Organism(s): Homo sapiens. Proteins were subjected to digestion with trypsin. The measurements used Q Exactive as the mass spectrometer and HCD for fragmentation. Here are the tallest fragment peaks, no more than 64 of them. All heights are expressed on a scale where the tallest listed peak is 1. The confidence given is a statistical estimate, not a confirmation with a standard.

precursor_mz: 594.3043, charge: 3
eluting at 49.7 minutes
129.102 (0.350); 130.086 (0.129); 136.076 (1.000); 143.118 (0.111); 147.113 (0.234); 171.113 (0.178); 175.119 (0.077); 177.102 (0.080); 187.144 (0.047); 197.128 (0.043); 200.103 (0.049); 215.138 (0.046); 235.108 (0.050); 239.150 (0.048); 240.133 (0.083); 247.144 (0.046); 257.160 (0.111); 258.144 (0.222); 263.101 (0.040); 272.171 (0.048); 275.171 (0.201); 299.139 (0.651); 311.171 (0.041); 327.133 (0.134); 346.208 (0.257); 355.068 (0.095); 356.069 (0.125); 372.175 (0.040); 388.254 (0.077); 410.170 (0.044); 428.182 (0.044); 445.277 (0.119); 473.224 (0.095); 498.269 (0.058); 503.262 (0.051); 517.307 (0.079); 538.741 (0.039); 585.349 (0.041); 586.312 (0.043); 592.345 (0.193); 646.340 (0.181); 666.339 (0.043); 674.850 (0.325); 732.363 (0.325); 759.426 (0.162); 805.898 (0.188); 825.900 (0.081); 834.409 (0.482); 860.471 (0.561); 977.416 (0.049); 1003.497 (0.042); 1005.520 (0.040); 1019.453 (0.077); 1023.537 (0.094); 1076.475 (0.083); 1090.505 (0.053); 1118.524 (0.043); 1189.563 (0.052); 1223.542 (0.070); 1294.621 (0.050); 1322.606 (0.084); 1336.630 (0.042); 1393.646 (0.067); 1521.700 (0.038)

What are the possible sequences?
LGFDGSRDQNVFVAQK
ID confidence: secure

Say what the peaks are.
mz,ion
834.409,y15²⁺
129.102,y1-H2O
674.850,y12²⁺
732.363,y13²⁺
346.208,y3
147.113,y1
258.144,y2-NH3
275.171,y2
592.345,y5
805.898,y14²⁺
646.340,y11²⁺
171.113,b2
130.086,y1-NH3
445.277,y4
143.118,a2
257.160,y2-H2O
825.900,y15-NH3²⁺
1189.563,b11
666.339,y12-NH3²⁺
1336.630,b12

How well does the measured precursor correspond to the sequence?
The m/z should be 594.3041 in theory, so the error is +0.4 ppm.

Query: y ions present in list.
y1, y2, y3, y4, y5, y11, y12, y13, y14 and y15.

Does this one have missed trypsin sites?
The count is 1, after R7.

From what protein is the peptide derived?
Collagen alpha-3(VI) chain (COL6A3, P12111), residues 1841 to 1856.